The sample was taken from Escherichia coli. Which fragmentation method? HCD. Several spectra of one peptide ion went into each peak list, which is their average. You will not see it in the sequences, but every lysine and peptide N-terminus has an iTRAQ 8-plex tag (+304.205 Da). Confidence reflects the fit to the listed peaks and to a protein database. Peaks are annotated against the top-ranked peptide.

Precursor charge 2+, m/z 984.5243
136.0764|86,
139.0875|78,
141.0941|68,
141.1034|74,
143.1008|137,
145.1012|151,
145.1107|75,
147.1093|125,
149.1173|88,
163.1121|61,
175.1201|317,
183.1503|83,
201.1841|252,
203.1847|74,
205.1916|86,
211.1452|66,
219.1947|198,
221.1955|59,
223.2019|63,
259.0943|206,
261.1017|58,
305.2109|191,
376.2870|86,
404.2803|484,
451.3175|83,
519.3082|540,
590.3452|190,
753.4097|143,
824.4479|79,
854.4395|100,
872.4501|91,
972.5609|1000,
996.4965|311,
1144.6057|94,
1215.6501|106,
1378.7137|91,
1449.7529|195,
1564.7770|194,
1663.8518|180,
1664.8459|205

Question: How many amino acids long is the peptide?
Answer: Residues: 15.

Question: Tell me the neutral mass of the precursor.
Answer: Using (m/z − 1.00728) × 2, the mass is 1967.034 Da.

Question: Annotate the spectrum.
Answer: 175.1201 = y(1) +R, 972.5609 = y(8), 1144.6057 = y(10) +GD, 1215.6501 = y(11) +A, 1378.7137 = y(12) +Y, 1449.7529 = y(13) +A, 1564.7770 = y(14) +D, 404.2803 = b(1) +V, 519.3082 = b(2) +D, 590.3452 = b(3) +A, 753.4097 = b(4) +Y, 824.4479 = b(5) +A, 996.4965 = b(7) +GD, 376.2870 = a(1), 183.1503 = internal PI-CO, 211.1452 = internal PI, 136.0764 = imm(Y), 305.2109 = tag ion

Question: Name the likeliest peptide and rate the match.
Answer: VDAYAGDPILTLMER - very high

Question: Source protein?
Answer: Aromatic-amino-acid aminotransferase (tyrB, P04693), residues 5 to 19.

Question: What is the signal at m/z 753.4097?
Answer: m/z 753.4097, ion b(4), the first 4 residues (VDAY), charge 1+.

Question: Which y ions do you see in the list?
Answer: y1, y8, y10, y11, y12, y13 and y14.